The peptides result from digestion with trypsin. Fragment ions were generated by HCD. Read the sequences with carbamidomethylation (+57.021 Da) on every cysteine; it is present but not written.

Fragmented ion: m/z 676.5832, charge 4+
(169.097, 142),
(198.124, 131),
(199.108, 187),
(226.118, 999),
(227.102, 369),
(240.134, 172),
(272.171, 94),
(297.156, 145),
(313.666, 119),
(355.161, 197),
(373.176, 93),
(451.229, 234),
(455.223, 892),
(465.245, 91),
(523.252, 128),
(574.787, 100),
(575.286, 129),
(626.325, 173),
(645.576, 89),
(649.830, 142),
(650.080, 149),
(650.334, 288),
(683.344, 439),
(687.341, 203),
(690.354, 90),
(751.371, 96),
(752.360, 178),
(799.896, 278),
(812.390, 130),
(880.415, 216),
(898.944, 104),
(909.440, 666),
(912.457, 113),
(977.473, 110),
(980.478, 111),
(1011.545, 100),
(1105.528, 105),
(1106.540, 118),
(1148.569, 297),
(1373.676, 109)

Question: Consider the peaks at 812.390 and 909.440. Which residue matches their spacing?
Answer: It works out to 97.050, which fits proline (P) (residue mass 97.053).

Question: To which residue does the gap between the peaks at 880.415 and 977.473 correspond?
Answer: The spacing comes out at 97.058. That corresponds to proline (P), residue mass 97.053.

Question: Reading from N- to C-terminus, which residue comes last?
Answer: Arginine, written R.

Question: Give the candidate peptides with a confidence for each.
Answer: GAPEPAQTQPQPQPQPAAPEGPEQPR
Probability correct: 99%
Close rivals: nothing close

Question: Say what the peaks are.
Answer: 169.097 -> int(AP); 198.124 -> a3; 199.108 -> int(PE-CO); 226.118 -> b3; 227.102 -> int(PE); 240.134 -> int(PAA); 272.171 -> y2; 297.156 -> int(PAQ); 313.666 -> y5++; 355.161 -> b4; 451.229 -> int(QPQP); 455.223 -> y8++; 465.245 -> int(PQPAA); 523.252 -> b6; 574.787 -> y11++; 575.286 -> y11++ M+1; 626.325 -> y5; 683.344 -> y6; 687.341 -> y13++; 751.371 -> y14++; 752.360 -> b8; 799.896 -> y15++; 812.390 -> y7; 880.415 -> b9; 909.440 -> y8; 912.457 -> y17++; 977.473 -> b10; 980.478 -> y9; 1105.528 -> b11; 1106.540 -> b11 M+1; 1148.569 -> y11; 1373.676 -> y13